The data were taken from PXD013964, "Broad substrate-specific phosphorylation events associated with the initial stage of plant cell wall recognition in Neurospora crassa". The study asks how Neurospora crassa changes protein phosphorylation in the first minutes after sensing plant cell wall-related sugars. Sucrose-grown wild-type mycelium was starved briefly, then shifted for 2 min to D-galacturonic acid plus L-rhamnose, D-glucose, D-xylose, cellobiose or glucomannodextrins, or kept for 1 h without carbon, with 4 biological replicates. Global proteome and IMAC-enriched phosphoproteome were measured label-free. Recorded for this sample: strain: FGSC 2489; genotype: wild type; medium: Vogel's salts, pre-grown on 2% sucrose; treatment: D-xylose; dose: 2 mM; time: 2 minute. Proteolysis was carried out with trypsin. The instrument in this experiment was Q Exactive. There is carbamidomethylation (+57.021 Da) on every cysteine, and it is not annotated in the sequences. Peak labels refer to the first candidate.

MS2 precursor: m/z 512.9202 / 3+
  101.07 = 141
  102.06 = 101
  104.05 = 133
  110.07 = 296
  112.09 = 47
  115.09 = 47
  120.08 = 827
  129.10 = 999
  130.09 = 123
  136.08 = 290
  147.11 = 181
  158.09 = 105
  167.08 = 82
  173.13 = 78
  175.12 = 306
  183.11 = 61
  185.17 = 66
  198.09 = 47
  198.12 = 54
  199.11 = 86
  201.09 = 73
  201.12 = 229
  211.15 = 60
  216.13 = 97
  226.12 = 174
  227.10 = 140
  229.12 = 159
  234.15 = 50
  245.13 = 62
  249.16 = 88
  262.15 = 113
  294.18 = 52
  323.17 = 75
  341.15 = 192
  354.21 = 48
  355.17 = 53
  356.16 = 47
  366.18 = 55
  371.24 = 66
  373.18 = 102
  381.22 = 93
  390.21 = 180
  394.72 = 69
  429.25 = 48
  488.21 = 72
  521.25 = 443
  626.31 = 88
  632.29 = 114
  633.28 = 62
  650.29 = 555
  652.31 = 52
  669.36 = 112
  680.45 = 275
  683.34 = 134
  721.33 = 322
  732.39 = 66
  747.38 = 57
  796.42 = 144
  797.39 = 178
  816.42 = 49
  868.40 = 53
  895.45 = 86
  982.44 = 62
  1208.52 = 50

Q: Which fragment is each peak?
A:
y(1): 175.12
y(2): 262.15
y(3): 390.21
y(4): 521.25
y(5): 650.29
y(6): 721.33
y(7): 868.40
y(8): 982.44
b(2): 201.12
b(6): 669.36
b(7): 816.42
y(1)-NH3: 158.09
y(2)-NH3: 245.13
y(3)-NH3: 373.18
y(5)-H2O: 632.29
b(2)-H2O: 183.11
a(2): 173.13
int(SK-H2O): 198.12
int(PE-CO): 199.11
int(AE): 201.09
int(SK): 216.13
int(PE): 227.10
int(PEN): 341.15
int(PENF): 488.21
imm. Q: 101.07
imm. E: 102.06
imm. M: 104.05
imm. R-NH3: 112.09
imm. F: 120.08

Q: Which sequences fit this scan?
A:
1. LSKPENFAEMQSR (confident, 99%)

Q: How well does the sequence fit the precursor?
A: Theoretical m/z 512.9207; mass error -0.9 ppm.

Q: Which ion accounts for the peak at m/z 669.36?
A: The signal at m/z 669.36 is annotated b(6): the first 6 residues (LSKPEN), charge 1+.